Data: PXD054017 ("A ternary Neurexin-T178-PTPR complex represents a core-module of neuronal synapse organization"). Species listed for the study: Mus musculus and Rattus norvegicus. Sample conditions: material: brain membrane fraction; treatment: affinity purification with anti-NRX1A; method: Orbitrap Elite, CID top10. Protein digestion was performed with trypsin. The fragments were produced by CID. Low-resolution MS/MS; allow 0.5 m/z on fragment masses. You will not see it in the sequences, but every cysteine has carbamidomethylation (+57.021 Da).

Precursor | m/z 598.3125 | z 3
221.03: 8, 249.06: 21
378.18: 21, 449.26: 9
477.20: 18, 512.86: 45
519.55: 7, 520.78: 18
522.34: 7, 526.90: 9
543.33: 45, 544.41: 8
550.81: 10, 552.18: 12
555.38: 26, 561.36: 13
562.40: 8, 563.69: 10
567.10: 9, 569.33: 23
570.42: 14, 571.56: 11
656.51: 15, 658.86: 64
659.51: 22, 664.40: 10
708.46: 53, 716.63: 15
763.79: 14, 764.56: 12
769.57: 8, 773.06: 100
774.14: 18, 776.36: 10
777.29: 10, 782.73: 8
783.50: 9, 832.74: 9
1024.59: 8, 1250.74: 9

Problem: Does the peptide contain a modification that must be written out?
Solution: Yes, the peptide is modified: cyclisation to pyroglutamate on the N-terminus.

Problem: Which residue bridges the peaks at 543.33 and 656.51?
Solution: The gap is 113.18, which matches leucine or isoleucine (L/I), residue mass 113.08.

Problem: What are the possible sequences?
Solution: (pyro)-QHEVFERDIIPLGEK
Confidence: 0.99

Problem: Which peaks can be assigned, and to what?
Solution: 221.03: a2 | 249.06: b2 | 378.18: b3 | 449.26: a4 | 477.20: b4 | 512.86: b8^2 | 520.78: y9^2 | 543.33: y5 | 544.41: y5 M+1 | 569.33: b9^2 | 656.51: y6 | 658.86: y11^2 | 708.46: y12^2 | 769.57: y7 | 773.06: y13^2 | 1024.59: b8 | 1250.74: b10

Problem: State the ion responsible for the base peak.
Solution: The annotation at m/z 773.06 is y13^2, which stands for the last 13 residues (EVFERDIIPLGEK), charge 2+.

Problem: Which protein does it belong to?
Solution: Spectrin alpha chain, erythrocytic 1 (Spta1, P08032, Mus musculus), residues 1222 to 1236; number of other genes with the same peptide: 1.

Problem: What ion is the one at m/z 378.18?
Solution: m/z 378.18 is b3: the first 3 residues (QHE), charge 1+.